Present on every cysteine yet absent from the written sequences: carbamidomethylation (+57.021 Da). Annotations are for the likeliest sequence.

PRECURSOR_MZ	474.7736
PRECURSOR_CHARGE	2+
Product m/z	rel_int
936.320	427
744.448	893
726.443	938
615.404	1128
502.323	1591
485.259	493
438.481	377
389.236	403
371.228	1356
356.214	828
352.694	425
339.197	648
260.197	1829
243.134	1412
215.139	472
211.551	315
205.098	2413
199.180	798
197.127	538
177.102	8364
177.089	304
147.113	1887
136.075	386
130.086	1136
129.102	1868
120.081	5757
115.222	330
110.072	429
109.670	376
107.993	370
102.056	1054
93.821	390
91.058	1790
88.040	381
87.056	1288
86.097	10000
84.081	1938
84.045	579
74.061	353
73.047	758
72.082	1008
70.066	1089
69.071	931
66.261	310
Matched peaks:
147.11 → y1 +K
260.20 → y2 +L
389.24 → y3 +E
502.32 → y4 +I
615.40 → y5 +L
744.45 → y6 +E
205.10 → b2 +GF
129.10 → y1-H2O
130.09 → y1-NH3
371.23 → y3-H2O
726.44 → y6-H2O
177.10 → a2
215.14 → int(EL-CO)
243.13 → int(EL)
485.26 → int(ELIE)
84.05 → E-H2O immonium
84.08 → K-NH3 immonium
86.10 → L/I immonium
102.06 → E immonium
120.08 → F immonium
Best candidate: GFELIELK (99%)
PTMs: none
Formula: C45H73N9O13
Precursor error: -0.1 ppm
Share of listed intensity explained: 75%
Source protein: beta-glucosidase (SAMN05444388_11717, A0A1M5VEF9)
Protein positions: 701-708
Observed mass: 947.533 Da
Residues whose order the peaks leave open: G1-F2

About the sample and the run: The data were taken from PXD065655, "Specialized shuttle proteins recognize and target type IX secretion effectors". This sample is of Flavobacterium johnsoniae origin. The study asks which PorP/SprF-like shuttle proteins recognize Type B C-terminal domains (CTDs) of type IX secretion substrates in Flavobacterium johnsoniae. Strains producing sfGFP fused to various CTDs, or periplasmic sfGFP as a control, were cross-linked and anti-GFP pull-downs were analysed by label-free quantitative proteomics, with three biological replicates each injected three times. The peptides result from digestion with trypsin. The mass spectrometer used for acquisition was Q Exactive Plus. Multiply charged fragments may be listed at their singly charged m/z, since the data were charge-deconvoluted.